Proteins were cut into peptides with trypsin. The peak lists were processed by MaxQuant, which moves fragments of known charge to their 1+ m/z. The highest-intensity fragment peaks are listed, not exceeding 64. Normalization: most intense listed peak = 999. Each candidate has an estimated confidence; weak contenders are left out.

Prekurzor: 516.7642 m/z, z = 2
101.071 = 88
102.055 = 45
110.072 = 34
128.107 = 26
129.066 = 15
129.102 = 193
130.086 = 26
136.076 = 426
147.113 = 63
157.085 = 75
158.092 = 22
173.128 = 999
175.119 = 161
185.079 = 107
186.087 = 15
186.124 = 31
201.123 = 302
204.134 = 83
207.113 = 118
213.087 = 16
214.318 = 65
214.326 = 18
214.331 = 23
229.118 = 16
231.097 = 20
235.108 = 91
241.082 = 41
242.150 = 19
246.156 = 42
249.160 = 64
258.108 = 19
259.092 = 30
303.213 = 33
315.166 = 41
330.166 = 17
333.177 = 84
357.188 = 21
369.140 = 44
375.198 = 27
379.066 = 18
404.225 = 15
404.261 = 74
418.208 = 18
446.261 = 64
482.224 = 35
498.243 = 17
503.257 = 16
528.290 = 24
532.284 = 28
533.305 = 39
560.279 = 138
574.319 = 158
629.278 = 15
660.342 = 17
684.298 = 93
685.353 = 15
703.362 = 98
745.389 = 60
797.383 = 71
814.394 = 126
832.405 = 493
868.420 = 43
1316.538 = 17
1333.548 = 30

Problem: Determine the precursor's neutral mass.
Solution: Multiplying (m/z − 1.00728) by 2 gives a neutral mass of 1031.514 Da.

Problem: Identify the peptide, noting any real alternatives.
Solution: TVEEGALEGK (confidence 99%)

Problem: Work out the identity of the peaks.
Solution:
101.071	internal GA-CO
102.055	Imm-E
129.066	internal GA
129.102	y1-H2O
130.086	y1-NH3
147.113	y1
173.128	a2
186.124	y2-H2O
201.123	b2
204.134	y2
229.118	internal VE
231.097	internal EE-CO
241.082	internal EE-H2O
242.150	internal GAL
258.108	internal EGA
259.092	internal EE
315.166	y3-H2O
330.166	b3
333.177	y3
446.261	y4
574.319	y6
685.353	y7-H2O
703.362	y7
814.394	y8-H2O
832.405	y8

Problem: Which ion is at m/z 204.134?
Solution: The identity of the m/z 204.134 peak is y2: the last 2 residues (GK), charge 1+.

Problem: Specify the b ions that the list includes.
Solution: b2 and b3.

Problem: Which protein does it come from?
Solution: protein-tyrosine-phosphatase (LOC104250192, A0A1U7Z111, Nicotiana sylvestris), residues 310 to 319 (other genes whose proteins hold it: 2).